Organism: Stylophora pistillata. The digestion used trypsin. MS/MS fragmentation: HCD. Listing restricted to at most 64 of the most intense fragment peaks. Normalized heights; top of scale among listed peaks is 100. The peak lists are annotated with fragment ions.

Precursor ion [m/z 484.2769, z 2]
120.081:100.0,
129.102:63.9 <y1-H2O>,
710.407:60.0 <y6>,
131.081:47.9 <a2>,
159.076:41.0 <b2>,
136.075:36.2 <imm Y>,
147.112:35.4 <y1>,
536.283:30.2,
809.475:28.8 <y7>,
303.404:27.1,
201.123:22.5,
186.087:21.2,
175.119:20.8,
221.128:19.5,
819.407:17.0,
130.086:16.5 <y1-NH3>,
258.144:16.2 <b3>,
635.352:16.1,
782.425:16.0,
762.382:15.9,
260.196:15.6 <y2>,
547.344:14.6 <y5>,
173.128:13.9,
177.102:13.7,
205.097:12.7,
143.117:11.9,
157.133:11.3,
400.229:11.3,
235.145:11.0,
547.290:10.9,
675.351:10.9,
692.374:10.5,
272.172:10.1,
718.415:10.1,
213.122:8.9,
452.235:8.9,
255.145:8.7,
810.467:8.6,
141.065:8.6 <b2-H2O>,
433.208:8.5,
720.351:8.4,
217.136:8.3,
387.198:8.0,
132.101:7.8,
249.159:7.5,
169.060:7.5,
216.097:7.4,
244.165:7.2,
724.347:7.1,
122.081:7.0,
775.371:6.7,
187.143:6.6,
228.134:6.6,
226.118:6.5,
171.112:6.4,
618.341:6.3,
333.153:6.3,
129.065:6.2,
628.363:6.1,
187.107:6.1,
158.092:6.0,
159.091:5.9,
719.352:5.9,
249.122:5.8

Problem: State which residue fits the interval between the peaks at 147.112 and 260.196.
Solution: Observed difference: 113.084. Matching residue: leucine or isoleucine (L/I). Residue mass: 113.084.

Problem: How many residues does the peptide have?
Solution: Peptide length = 9 residues.

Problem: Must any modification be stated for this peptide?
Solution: No reportable modification.

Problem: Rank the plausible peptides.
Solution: SAVYSTVLK
Confidence: 0.99
Next best: none

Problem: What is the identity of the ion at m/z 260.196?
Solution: That's y2 at m/z 260.196, in other words the last 2 residues (LK), charge 1+.

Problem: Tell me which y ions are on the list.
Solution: y1, y2, y5, y6 and y7.

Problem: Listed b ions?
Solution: b2 and b3.

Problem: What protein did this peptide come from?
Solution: Aminopeptidase (NPEPPS, A0A2B4SD96), residues 641 to 649.